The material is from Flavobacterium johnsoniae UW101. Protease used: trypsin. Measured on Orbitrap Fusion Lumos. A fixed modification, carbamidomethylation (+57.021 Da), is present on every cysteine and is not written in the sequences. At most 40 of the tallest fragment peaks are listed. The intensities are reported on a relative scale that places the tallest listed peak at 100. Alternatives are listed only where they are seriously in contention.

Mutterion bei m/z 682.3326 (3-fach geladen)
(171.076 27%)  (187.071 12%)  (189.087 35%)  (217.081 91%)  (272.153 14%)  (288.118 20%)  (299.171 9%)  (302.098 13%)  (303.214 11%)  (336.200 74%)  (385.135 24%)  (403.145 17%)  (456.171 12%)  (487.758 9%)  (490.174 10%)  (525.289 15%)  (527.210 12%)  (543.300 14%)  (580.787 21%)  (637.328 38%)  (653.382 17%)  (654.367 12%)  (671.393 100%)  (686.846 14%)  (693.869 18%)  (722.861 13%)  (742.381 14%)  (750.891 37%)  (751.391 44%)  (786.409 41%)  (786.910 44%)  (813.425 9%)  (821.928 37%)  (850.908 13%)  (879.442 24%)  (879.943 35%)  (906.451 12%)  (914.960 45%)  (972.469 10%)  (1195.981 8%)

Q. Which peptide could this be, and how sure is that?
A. TDADAANLLTSDADPRDRK (confident)

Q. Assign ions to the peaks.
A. {"int DA": 187.071, "a2": 189.087, "b2": 217.081, "b3": 288.118, "int ANL": 299.171, "int DAD": 302.098, "y2": 303.214, "y5++": 336.200, "b4-H2O": 385.135, "b4": 403.145, "b5-H2O": 456.171, "int PRDR": 525.289, "b6-H2O": 527.210, "y10++": 580.787, "y11++": 637.328, "y5-H2O": 653.382, "y5-NH3": 654.367, "y5": 671.393, "y12++": 693.869, "y13-NH3++": 742.381, "y13++": 750.891, "y13++ iso1": 751.391, "y15++": 821.928, "y16++": 879.442, "y16++ iso1": 879.943, "y17-NH3++": 906.451, "y17++": 914.960}

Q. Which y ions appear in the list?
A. y2, y5, y10, y11, y12, y13, y15, y16 and y17.

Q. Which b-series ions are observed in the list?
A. b2, b3 and b4.

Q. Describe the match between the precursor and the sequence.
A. We calculate m/z 682.3347, so the error is -3.0 ppm.